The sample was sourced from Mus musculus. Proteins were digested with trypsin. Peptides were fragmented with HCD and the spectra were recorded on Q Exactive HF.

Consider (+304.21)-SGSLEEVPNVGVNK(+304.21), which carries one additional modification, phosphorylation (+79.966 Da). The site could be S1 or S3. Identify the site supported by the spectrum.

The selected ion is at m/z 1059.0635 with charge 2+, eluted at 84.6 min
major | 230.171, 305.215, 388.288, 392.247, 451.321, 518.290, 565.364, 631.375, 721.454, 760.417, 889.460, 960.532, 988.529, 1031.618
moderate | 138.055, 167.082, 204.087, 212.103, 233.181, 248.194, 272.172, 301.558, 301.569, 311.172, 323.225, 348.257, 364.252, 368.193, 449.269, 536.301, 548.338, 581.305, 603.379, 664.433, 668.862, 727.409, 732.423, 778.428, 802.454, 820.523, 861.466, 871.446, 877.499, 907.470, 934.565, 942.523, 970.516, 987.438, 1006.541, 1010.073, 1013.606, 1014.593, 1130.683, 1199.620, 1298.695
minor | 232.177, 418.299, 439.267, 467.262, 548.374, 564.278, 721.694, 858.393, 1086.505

Ion(s) b1 at 392.247 and b2 at 449.269: match for S3, no match for S1. So it is S3: (+304.21)-SGS(+79.97)LEEVPNVGVNK(+304.21).

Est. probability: 0.99
Peak labels:
- b6-98, 889.460
- y7, 1031.618
- b7-98, 988.529
- y2, 565.364
- y1, 451.321
- y4, 721.454
- b3-98, 518.290
- b5-98, 760.417
- intact tag, 305.215
- b4-98, 631.375
- b1, 392.247
- y5, 820.523
- y3, 664.433
- b2, 449.269
- internal PN, 212.103
- b6, 987.438
- y7-17, 1014.593
- prec-98(2+), 1010.073
- y2-17, 548.338
- internal VPN, 311.172
- y6, 934.565
- internal PNVG, 368.193
- a1, 364.252
- y8, 1130.683
- b9-98, 1199.620
- b10-98, 1298.695
- internal PNVGVN, 581.305
- b5, 858.393
- internal PNVGV, 467.262
- b7, 1086.505